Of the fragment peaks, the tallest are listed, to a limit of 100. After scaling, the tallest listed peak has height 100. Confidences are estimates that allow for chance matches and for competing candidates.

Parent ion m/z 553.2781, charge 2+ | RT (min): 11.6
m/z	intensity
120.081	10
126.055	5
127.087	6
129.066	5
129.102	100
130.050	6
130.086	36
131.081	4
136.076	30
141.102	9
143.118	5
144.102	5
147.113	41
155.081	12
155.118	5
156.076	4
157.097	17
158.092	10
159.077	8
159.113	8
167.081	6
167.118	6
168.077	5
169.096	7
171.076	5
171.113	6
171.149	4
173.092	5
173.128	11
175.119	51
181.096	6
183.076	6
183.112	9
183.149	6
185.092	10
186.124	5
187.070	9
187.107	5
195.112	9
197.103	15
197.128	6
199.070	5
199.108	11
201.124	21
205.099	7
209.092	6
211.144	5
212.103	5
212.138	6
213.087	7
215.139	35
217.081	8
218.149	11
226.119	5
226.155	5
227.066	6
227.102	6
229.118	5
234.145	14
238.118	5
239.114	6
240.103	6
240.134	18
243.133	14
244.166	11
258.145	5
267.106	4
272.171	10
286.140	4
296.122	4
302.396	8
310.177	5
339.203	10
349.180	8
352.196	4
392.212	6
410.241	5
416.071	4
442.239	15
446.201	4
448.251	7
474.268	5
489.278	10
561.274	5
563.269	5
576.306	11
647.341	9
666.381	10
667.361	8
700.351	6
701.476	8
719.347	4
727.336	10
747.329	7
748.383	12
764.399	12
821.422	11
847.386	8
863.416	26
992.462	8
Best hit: LEDTAQVSSR (prob. 0.99)
Monoisotopic mass: 1104.5411 Da
Precursor error: +0.5 ppm
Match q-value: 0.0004
From protein: MORC family CW-type zinc finger protein 1 (Morc1, Q9WVL5)
Observed mass: 1104.542 Da
What each peak is:
y1 175.119
a2 215.139
y8 863.416
b2 243.133
y7 748.383
y5 576.306
y1-NH3 158.092
y6 647.341
y9 992.462
y3 349.180
y4 448.251

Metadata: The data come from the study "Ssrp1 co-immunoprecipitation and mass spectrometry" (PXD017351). The sample was taken from Mus musculus. The sample: strain: E14 embryonic stem cells; material: cells; treatment: bait: 3HA-Ssrp1; extract: anti-HA immunoprecipitation. Protease used: trypsin. Instrument: Q Exactive (fragmentation by HCD).